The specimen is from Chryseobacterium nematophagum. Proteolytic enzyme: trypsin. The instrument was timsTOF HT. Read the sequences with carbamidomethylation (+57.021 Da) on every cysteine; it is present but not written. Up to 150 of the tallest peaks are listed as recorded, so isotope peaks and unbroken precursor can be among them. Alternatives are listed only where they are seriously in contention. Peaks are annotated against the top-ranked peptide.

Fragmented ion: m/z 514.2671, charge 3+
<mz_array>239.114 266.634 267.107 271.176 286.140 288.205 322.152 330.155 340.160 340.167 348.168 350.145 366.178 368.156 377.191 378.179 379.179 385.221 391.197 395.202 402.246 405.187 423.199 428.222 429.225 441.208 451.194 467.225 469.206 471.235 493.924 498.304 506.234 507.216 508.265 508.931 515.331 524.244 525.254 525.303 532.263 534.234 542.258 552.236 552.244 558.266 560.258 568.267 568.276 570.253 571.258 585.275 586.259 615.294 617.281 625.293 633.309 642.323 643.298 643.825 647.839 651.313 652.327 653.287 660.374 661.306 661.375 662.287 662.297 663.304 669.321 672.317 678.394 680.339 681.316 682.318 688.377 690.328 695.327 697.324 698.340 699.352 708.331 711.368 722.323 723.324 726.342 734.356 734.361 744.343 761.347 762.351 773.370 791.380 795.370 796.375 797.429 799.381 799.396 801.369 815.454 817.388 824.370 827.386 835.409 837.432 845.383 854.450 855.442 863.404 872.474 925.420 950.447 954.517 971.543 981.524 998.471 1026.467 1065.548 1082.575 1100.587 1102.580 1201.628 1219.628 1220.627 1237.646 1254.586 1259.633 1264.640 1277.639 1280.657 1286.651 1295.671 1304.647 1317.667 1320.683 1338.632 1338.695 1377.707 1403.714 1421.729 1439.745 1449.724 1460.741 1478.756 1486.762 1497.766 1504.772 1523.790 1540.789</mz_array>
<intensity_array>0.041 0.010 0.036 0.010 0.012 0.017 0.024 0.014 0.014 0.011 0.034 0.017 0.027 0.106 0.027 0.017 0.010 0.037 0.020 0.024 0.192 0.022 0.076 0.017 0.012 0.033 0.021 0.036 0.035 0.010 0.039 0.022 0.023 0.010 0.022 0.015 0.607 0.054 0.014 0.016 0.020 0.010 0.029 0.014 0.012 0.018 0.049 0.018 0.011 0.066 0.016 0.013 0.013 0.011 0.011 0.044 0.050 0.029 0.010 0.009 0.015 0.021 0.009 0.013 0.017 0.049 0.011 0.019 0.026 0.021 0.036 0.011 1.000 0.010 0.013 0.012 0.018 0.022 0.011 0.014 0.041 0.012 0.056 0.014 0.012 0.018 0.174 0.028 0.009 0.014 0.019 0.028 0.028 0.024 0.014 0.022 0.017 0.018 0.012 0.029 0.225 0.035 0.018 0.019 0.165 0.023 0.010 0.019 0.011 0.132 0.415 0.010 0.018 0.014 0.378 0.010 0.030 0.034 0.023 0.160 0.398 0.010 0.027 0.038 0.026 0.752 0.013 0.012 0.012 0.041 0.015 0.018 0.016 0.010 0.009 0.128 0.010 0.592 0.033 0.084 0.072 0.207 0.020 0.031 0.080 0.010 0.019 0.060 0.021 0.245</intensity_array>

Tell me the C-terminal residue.
Arginine, i.e. R.

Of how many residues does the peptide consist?
Residue count: 13.

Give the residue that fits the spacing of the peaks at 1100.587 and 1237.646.
They sit 137.059 apart, and that matches histidine (H) (residue mass 137.059).

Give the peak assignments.
288.205 y2, 402.246 y3, 678.394 y5, 815.454 y6, 872.474 y7, 971.543 y8, 1100.587 y9, 1237.646 y10, 1338.695 y11, 1439.745 y12, 441.208 b4, 570.253 b5, 669.321 b6, 726.342 b7, 863.404 b8, 1026.467 b9, 271.176 y2-NH3, 385.221 y3-NH3, 498.304 y4-NH3, 855.442 y7-NH3, 954.517 y8-NH3, 1082.575 y9-H2O, 1219.628 y10-H2O, 1320.683 y11-H2O, 1421.729 y12-H2O, 711.368 y12-H2O^2, 286.140 b3-H2O, 423.199 b4-H2O, 552.244 b5-H2O, 651.313 b6-H2O, 708.331 b7-H2O, 542.258 a5, 835.409 a8, 998.471 a9, 508.265 precursor-H2O^3, 1540.789 precursor, 239.114 internal TH, 267.107 internal HE, 322.152 internal TTH-H2O, 340.160 internal TTH, 348.168 internal HEV-H2O, 350.145 internal THE-H2O, 366.178 internal HEV, 368.156 internal THE, 391.197 internal YLN, 467.225 internal THEV, 469.206 internal TTHE, 471.235 internal GHYL, 571.258 b5 M+1, 1220.627 y10-H2O M+1

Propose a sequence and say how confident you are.
TTTHEVGHYLNLR (99%)

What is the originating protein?
Zinc metalloprotease (D1632_04510, A0A3M7LD45), residues 236 to 248; it is shared, with other genes numbering 1.